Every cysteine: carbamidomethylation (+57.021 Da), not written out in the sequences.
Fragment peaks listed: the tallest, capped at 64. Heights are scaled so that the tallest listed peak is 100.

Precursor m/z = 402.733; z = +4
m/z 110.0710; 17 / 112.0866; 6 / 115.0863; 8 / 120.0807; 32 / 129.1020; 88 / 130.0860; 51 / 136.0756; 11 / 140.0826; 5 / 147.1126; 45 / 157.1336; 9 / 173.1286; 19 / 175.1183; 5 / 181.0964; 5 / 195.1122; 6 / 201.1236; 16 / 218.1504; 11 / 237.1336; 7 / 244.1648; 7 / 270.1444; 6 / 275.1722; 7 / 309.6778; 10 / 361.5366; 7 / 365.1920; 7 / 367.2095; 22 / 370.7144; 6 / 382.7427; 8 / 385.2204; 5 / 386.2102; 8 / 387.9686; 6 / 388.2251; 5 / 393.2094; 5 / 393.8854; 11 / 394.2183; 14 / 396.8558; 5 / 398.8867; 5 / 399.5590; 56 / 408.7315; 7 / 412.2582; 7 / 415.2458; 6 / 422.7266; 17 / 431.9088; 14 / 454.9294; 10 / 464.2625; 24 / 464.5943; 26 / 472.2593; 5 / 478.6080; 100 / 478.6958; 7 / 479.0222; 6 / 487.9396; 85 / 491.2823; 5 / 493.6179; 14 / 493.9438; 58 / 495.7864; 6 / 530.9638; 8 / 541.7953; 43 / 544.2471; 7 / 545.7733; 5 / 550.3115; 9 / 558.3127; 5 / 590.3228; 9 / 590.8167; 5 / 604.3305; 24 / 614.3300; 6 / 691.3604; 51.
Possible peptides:
1. [Gln->pyro-Glu]-QPRPRPEVRPPPAK [0.99]
Molecular formula: C72H118N24O18; Calculated mass: 1606.9056 Da; Bond coverage: 9 of 13; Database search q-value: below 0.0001; Measured neutral mass: 1606.903 Da; Residues the ladder does not order: Q1-R3, P4-R5, P6-E7
Fragment annotation:
- 147.1126: y1
- 218.1504: y2
- 412.2582: y4
- 382.7427: y7++
- 495.7864: y9++
- 415.2458: y11+++
- 365.1920: b3
- 309.6778: b5++
- 422.7266: b7++
- 472.2593: b8++
- 550.3115: b9++
- 367.2095: b9+++
- 399.5590: b10+++
- 431.9088: b11+++
- 464.2625: b12+++
- 487.9396: b13+++
- 129.1020: y1-H2O
- 130.0860: y1-NH3
- 201.1236: y2-NH3
- 541.7953: b9-NH3++
- 590.3228: b10-NH3++
- 181.0964: a2
- 195.1122: internal-PP
- 385.2204: internal-EVR
- 112.0866: R-NH3 immonium
- 464.5943: b12+++ isotope

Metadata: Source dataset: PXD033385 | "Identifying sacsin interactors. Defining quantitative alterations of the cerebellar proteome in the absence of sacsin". Species in the dataset: Homo sapiens and Mus musculus. Protease for the digest: trypsin. Note that fragmentation was by HCD.